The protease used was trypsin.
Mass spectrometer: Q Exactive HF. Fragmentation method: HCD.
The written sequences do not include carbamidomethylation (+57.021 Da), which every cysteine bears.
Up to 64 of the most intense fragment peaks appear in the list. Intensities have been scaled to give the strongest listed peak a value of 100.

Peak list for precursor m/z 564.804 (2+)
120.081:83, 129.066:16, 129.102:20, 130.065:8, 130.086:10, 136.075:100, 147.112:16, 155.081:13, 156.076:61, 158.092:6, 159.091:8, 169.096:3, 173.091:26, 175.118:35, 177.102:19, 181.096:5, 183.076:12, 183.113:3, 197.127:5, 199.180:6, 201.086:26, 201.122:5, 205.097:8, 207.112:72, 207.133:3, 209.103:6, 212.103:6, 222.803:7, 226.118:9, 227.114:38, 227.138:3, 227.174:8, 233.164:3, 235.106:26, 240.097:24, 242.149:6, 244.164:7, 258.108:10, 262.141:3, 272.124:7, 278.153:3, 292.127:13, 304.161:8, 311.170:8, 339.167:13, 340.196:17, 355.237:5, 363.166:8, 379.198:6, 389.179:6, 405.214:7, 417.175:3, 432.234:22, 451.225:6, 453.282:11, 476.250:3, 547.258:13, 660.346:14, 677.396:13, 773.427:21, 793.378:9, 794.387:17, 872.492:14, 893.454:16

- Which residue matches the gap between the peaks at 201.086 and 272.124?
  Peak-to-peak difference 71.038; matches alanine (A), residue mass 71.037.

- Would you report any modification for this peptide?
  No, there is none to report.

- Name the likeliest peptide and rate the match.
  EAAYQLLLAH, secure

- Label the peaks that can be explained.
  136.075: immonium Y
156.076: y1
227.114: y2
173.091: a2
201.086: b2
340.196: y3
677.396: y6-NH3
183.076: b2-H2O
453.282: y4
363.166: internal AYQ
272.124: b3
405.214: internal YQL
209.103: y2-H2O
476.250: internal AYQL
417.175: b4-H2O

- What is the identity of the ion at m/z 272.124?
  m/z 272.124 is labelled b3, which refers to the first 3 residues (EAA), charge 1+.

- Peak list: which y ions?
  y1, y2, y3 and y4.

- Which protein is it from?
  Testis expressed 13B (Tex13b, Q99MW5), residues 122 to 131.

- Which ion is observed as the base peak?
  The signal at m/z 136.075 is annotated immonium Y: the immonium ion of tyrosine.